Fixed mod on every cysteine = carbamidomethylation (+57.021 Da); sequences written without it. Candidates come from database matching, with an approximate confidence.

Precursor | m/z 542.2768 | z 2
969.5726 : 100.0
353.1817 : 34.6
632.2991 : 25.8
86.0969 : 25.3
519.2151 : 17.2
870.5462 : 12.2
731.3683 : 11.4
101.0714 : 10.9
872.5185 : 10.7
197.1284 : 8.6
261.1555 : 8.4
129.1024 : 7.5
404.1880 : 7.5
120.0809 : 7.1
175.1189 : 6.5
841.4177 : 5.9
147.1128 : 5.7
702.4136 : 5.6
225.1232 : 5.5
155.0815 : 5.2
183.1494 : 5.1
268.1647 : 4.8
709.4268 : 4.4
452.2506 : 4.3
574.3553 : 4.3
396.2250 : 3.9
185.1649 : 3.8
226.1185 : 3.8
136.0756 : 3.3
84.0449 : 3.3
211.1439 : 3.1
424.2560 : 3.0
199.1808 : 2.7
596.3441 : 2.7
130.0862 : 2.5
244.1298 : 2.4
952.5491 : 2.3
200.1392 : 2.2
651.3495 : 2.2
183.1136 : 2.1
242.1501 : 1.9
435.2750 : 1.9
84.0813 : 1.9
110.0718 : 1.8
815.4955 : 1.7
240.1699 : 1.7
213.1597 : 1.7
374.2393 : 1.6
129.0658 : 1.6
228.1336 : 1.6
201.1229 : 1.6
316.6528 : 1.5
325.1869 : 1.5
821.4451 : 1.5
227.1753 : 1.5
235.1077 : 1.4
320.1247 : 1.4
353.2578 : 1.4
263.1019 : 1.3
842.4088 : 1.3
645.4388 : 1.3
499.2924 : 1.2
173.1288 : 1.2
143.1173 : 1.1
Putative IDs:
1) (pyro)-QIQVIDNDR: 99%
PTMs: cyclisation to pyroglutamate on the N-terminus | Calculated mass: 1082.5356 Da | Cleavages seen: 6 of 8 | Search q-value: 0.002 | Order not fixed by the main ion series: Q1-I2, N7-D8
Fragment assignments:
353.1817: b3
632.2991: y5
86.0969: immonium L/I
519.2151: y4
731.3683: y6
101.0714: immonium Q
197.1284: a2
404.1880: y3
175.1189: y1
841.4177: y7-H2O
225.1232: b2
452.2506: b4
84.0449: a1
424.2560: a4
316.6528: y5++
325.1869: a3

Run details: The material is from Arabidopsis thaliana. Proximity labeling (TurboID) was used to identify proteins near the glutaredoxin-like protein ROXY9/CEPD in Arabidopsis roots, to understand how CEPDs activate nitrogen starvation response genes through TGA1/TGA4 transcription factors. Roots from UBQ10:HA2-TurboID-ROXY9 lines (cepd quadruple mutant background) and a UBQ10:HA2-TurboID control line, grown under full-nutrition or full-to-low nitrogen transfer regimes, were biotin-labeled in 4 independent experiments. Sample details: strain: Col-0; material: root; treatment: biotin 150 µM, 1 h; extract: streptavidin pull-down of biotinylated proteins. Peptides were generated by digestion with trypsin. The peptides were measured on Q Exactive HF. The software merged each recognised isotope cluster into one peak at charge 1.